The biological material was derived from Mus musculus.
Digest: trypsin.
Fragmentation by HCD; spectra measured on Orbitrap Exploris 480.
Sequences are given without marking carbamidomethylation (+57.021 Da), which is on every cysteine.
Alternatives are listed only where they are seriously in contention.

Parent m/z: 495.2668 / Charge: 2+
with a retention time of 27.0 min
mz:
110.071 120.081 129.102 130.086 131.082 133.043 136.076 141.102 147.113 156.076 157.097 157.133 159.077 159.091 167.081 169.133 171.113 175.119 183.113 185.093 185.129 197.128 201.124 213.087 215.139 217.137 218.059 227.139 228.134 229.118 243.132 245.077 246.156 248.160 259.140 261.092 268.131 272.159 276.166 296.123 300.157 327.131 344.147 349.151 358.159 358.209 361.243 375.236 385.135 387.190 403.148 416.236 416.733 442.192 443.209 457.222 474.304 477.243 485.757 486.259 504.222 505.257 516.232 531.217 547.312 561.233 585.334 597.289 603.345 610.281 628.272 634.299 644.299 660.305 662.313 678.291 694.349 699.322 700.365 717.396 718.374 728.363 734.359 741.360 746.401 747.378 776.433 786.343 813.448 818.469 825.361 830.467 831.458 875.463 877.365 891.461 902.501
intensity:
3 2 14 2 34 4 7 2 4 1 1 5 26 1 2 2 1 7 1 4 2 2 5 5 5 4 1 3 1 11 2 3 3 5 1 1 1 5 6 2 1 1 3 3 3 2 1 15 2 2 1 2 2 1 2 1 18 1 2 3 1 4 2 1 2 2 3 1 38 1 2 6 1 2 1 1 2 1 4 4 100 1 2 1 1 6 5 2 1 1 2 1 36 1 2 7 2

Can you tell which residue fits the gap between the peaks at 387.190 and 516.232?
A gap of 129.042 fits glutamate (E), residue mass 129.043.

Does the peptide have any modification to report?
Yes, modified as follows: deamidation on N4.

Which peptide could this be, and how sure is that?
{"SAIN[Deamidated]EVVTR": "99%"}

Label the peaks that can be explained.
y1 = 175.119, y2 = 276.166, y3 = 375.236, y4 = 474.304, y5 = 603.345, y6 = 718.374, y7 = 831.458, y7(2+) = 416.236, y8 = 902.501, b2 = 159.077, b3 = 272.159, b4 = 387.190, b5 = 516.232, y2-NH3 = 259.140, y3-NH3 = 358.209, y5-H2O = 585.334, y6-H2O = 700.365, y7-H2O = 813.448, b6-H2O = 597.289, a2 = 131.082, prec-H2O(2+) = 486.259, int. AI-CO = 157.133, int. VT-H2O = 183.113, int. AI = 185.129, int. VT = 201.124, int. IN[Deamidated] = 229.118, int. N[Deamidated]E = 245.077, int. AIN[Deamidated] = 300.157, int. N[Deamidated]EV = 344.147, int. IN[Deamidated]E = 358.159

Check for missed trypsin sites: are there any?
None were missed.

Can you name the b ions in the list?
b2, b3, b4 and b5.

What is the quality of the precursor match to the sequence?
Error +0.1 ppm vs. calculated m/z 495.2667.